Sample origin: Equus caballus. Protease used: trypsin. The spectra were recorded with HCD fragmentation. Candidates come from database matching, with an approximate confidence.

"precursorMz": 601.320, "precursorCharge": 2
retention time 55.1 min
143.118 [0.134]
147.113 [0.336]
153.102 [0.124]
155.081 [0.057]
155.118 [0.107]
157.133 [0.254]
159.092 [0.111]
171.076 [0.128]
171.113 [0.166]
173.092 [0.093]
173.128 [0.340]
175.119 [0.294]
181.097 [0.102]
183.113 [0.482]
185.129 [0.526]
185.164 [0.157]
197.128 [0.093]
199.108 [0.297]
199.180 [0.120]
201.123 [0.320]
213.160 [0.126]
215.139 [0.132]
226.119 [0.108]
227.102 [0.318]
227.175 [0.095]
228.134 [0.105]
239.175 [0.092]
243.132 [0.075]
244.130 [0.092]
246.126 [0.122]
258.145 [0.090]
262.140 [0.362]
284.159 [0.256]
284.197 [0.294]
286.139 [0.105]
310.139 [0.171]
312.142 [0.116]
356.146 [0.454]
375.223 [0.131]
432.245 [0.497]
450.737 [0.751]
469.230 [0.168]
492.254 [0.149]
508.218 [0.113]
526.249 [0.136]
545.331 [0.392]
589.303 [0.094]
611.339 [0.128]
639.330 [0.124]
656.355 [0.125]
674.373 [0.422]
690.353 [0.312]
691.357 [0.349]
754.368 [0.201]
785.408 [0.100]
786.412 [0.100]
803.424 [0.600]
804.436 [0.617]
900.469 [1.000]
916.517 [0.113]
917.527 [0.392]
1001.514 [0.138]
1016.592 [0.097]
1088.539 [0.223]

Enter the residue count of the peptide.
It contains 11 residues.

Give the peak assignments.
147.11	y1
262.14	y2
375.22	y3
432.25	y4
545.33	y5
674.37	y6
803.42	y7
900.47	y8
450.74	y8 2+
1001.51	y9
1088.54	y10
201.12	b2
244.13	y2-H2O
656.36	y6-H2O
785.41	y7-H2O
492.25	y9-H2O 2+
183.11	b2-H2O
284.16	b3-H2O
173.13	a2
143.12	int LG-CO
171.11	int LG
181.10	int TP-H2O
199.11	int TP
215.14	int EL-CO
227.10	int PE
243.13	int EL
284.20	int LGL
286.14	int STP
356.15	int PEE
469.23	int PEEL
526.25	int PEELG
639.33	int PEELGL
786.41	y7-H2O isotope

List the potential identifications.
ISTPEELGLDK (prob. 0.99)

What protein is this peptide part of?
Cytochrome c oxidase subunit 5A, mitochondrial (COX5A, A0A5F5Q1P8), residues 102 to 112.

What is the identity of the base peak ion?
That peak, m/z 900.469, is y8: the last 8 residues (PEELGLDK), charge 1+.

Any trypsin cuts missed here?
None were missed.

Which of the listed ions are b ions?
b2.